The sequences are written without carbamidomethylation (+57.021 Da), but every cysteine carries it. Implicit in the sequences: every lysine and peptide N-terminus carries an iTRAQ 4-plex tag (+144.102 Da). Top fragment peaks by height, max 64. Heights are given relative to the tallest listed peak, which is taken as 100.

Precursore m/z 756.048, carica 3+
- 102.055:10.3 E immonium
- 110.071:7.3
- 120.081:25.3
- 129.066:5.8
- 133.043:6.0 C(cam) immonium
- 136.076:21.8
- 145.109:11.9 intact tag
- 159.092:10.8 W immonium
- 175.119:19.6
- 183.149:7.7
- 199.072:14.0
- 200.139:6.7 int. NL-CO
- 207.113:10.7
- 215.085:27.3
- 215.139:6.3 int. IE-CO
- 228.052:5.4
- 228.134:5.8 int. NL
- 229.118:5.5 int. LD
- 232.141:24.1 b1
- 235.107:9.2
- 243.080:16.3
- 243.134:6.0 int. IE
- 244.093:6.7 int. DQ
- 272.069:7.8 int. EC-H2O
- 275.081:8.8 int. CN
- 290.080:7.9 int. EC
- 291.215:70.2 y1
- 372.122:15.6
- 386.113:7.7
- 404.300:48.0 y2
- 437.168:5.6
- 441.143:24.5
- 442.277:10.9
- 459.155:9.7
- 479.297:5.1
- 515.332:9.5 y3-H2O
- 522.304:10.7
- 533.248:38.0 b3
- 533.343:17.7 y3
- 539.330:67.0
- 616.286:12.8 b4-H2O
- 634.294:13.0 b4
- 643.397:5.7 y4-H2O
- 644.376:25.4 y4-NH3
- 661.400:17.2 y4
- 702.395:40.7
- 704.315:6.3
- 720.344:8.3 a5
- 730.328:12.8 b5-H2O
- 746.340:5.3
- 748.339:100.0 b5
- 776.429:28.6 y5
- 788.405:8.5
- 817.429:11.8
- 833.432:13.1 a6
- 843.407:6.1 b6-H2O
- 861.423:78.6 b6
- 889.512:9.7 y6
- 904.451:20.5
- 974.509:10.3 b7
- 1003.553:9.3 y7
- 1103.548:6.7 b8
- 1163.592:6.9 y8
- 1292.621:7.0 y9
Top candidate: SWDTNLIECNLDQELK [near certain]
Modifications: only the fixed ones
Elemental formula: C92[13C]6H156N24[15N]2O33S
Explained intensity: 62%
Cleavages seen: 14 of 15
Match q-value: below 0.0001
Taxon: Mus musculus
Stretches of unproven order: W2-D3

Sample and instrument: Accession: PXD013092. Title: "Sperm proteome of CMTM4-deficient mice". Sampled organism(s): Mus musculus. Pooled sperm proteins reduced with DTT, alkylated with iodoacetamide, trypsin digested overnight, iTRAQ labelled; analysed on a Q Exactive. Cleavage enzyme: trypsin. Mass spectrometer used: Q Exactive.